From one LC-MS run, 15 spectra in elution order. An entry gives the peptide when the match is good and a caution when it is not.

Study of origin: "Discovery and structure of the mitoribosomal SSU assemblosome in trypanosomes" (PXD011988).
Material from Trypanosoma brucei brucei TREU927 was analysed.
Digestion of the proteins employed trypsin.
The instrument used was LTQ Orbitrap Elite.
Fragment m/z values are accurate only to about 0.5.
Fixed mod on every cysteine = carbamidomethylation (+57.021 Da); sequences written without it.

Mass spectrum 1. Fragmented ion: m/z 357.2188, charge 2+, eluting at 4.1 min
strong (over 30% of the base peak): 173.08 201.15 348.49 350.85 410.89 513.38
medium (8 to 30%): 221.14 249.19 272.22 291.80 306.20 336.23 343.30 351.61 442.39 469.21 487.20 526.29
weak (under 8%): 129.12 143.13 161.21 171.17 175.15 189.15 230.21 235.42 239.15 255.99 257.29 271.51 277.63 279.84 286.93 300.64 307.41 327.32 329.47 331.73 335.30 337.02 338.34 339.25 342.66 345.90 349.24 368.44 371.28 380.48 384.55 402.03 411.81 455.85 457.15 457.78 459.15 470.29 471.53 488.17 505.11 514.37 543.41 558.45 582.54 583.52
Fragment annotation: 173.08 is a2, 175.15 is y1, 201.15 is b2, 272.22 is b3 or y2, 343.30 is y3, 348.49 is parent-H2O 2+, 371.28 is b4, 442.39 is y4 or b5, 513.38 is y5, 514.37 is y5 isotope
Suggested sequence: TVAVAPR - tentative / TVAAPVR - speculative
Another sequence also explains some of the peaks.

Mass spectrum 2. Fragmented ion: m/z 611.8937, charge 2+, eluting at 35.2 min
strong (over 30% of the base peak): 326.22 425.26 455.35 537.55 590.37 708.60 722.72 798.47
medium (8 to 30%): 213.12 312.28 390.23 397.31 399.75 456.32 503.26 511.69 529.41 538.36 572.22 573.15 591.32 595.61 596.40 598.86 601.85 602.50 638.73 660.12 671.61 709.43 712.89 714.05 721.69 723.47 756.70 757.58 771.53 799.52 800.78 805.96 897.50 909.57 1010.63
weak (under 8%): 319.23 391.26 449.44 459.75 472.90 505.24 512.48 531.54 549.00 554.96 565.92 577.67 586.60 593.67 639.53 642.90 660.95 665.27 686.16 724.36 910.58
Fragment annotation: 213.12 is b2, 326.22 is b3, 397.31 is a4, 399.75 is y8 2+, 425.26 is b4, 449.44 is y9 2+, 529.41 is y5, 798.47 is y8, 799.52 is y8 isotope, 897.50 is y9, 1010.63 is y10
Suggested sequence: VLIVPATTPAIK - tentative

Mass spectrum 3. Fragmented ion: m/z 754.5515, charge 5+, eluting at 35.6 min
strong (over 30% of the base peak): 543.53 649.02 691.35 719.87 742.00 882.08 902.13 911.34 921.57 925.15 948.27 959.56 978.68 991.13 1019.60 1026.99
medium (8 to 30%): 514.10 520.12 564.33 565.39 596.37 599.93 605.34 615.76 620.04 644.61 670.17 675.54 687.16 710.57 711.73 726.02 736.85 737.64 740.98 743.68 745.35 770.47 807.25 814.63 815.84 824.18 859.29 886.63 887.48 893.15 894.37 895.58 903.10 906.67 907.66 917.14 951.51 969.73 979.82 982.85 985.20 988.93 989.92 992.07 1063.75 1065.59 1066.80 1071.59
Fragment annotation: nothing assigned
Suggested sequence: unknown

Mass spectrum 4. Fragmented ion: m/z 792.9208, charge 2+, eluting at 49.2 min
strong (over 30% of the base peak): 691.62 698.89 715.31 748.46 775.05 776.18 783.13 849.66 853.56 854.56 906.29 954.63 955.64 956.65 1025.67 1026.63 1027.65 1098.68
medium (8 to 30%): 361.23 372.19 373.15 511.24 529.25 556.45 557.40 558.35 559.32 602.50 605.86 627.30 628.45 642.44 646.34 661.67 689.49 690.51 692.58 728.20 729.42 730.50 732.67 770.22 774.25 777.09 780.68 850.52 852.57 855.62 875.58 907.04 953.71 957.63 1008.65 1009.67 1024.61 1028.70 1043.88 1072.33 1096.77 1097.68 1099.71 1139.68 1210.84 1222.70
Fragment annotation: nothing assigned
Suggested sequence: not identified

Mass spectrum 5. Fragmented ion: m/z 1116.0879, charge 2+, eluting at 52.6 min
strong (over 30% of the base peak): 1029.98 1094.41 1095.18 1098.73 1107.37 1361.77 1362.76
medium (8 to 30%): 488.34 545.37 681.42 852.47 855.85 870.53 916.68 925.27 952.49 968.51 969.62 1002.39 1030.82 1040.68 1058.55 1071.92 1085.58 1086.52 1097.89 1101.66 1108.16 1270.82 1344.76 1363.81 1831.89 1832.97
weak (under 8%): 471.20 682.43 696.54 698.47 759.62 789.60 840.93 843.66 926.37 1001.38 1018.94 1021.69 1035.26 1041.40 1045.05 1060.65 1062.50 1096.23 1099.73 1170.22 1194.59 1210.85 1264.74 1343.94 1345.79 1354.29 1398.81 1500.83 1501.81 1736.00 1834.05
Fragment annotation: 471.20 is y4-NH3, 488.34 is y4, 545.37 is y5, 681.42 is y12 2+, 696.54 is b7-H2O, 759.62 is y13 2+, 789.60 is y7, 840.93 is y14 2+, 852.47 is b8-H2O, 870.53 is b8, 925.27 is y16 2+, 952.49 is y8, 1029.98 is y18 2+, 1107.37 is parent-H2O 2+, 1264.74 is y11, 1344.76 is y12-NH3, 1345.79 is y12-NH3 isotope, 1361.77 is y12, 1362.76 is y12 isotope, 1500.83 is y13-NH3, 1501.81 is y13-NH3 isotope, 1831.89 is y16-NH3, 1832.97 is y16-NH3 isotope
Suggested sequence: ATPLPAYRPPQSYLMGLAER - firm

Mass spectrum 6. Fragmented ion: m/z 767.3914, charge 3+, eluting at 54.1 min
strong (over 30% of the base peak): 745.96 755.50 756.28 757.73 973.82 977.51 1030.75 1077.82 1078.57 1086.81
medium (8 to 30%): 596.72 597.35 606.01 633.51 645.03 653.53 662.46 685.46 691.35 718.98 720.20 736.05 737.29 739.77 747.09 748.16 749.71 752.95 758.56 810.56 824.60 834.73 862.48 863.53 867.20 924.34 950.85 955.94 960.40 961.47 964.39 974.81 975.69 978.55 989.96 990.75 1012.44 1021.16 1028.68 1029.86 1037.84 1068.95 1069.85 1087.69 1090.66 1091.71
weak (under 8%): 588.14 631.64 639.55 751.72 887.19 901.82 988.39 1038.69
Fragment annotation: nothing assigned
Suggested sequence: no confident match

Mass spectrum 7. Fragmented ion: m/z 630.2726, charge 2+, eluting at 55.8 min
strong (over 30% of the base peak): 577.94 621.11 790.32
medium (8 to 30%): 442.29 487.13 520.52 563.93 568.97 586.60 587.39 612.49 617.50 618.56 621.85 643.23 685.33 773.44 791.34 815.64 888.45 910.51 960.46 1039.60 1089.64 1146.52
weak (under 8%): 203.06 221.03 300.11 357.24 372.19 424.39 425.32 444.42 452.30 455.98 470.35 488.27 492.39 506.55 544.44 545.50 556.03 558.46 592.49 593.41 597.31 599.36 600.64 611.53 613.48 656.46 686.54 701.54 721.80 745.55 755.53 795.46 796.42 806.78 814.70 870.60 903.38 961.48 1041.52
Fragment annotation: nothing assigned
Suggested sequence: not identified

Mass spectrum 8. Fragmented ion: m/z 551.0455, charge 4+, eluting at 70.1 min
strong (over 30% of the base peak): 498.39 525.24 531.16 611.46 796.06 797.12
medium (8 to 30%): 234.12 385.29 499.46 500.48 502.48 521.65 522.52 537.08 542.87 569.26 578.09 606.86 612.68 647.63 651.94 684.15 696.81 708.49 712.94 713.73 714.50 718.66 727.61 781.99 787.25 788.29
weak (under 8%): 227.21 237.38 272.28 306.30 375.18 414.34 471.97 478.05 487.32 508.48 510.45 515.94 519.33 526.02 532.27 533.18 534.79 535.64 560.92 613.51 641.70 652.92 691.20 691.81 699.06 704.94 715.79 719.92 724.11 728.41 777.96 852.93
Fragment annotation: nothing assigned
Suggested sequence: unidentified

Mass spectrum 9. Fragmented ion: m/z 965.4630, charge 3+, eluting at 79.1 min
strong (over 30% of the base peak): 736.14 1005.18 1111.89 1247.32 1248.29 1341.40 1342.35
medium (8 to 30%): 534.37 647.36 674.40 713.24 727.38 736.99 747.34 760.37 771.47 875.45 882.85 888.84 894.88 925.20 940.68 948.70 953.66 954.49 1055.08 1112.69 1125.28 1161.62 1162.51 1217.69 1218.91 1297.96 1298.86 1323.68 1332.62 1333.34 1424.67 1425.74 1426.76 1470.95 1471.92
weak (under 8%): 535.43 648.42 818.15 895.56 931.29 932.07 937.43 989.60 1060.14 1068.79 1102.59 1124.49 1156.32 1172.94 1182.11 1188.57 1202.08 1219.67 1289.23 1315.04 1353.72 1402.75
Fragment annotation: nothing assigned
Suggested sequence: no confident match

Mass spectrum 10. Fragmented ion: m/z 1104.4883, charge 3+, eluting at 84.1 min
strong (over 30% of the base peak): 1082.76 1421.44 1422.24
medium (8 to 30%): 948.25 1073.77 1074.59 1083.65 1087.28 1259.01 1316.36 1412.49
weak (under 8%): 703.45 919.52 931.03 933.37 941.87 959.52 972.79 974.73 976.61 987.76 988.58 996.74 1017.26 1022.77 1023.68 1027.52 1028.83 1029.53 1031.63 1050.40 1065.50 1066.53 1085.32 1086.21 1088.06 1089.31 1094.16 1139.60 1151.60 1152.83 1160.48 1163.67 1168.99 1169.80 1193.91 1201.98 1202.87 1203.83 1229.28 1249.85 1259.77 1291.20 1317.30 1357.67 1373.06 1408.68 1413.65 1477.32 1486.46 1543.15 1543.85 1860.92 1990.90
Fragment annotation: nothing assigned
Suggested sequence: no peptide assigned

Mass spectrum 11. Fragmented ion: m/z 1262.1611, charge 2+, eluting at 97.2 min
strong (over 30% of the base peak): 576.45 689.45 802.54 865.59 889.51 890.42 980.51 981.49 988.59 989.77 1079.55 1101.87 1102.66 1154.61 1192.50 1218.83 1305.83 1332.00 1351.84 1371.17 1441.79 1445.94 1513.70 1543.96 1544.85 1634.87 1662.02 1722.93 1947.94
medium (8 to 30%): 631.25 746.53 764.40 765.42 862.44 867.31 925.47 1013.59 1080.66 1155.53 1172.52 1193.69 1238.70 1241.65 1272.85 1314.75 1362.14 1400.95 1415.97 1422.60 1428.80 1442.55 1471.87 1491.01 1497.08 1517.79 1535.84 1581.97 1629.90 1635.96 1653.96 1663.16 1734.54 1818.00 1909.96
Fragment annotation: 746.53 is b6-NH3 or y7-H2O, 764.40 is y7, 862.44 is b7, 865.59 is y8, 980.51 is y9, 1079.55 is y10, 1080.66 is y10 isotope, 1192.50 is y11, 1193.69 is y11 isotope, 1218.83 is b11, 1305.83 is y12, 1314.75 is b12-NH3, 1332.00 is b12, 1400.95 is y13-H2O, 1471.87 is y14-H2O, 1543.96 is b14, 1544.85 is b14 isotope, 1662.02 is y16, 1663.16 is y16 isotope
Suggested sequence: LLQFFNVGDALLLVDTPGYGGWK - good

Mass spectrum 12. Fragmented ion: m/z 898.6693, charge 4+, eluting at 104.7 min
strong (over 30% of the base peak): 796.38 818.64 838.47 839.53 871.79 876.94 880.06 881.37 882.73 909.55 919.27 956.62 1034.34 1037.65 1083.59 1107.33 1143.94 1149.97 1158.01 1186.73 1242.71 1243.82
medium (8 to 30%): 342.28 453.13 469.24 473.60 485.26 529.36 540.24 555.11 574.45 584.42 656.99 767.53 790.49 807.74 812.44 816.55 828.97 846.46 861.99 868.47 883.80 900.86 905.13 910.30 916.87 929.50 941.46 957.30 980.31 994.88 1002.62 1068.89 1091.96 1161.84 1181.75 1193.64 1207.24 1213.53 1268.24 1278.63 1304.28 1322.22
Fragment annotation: nothing assigned
Suggested sequence: no reliable match

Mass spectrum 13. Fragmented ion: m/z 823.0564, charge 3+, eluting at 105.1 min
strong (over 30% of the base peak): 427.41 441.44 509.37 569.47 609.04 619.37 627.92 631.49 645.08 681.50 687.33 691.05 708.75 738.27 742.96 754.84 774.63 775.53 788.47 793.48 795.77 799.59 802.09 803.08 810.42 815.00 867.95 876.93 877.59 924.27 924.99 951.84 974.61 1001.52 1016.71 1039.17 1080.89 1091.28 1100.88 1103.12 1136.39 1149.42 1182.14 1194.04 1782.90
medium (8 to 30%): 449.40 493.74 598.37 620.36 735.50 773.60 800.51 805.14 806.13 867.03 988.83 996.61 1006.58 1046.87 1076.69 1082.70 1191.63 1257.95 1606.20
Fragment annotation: nothing assigned
Suggested sequence: no reliable match

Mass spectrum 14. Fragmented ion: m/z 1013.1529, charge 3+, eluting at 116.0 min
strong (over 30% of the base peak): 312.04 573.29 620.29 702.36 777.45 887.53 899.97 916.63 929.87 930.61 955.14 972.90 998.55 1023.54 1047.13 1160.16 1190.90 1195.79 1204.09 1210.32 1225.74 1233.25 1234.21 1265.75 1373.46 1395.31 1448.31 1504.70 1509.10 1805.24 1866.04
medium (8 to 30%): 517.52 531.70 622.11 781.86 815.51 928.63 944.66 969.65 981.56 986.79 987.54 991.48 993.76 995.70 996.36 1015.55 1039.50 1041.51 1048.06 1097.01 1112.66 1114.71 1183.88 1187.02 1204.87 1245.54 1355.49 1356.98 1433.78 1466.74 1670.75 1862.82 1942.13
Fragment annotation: nothing assigned
Suggested sequence: no confident match

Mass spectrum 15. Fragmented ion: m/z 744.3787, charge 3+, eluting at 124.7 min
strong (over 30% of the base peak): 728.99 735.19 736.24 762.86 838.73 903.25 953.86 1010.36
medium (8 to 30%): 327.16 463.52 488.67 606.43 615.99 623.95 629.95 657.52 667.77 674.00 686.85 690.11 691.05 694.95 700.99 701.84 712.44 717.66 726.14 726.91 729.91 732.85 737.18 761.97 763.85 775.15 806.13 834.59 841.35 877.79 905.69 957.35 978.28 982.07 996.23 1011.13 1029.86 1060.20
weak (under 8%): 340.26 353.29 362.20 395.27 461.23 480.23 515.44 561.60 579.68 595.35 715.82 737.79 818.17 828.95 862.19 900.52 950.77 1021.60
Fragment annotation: nothing assigned
Suggested sequence: unknown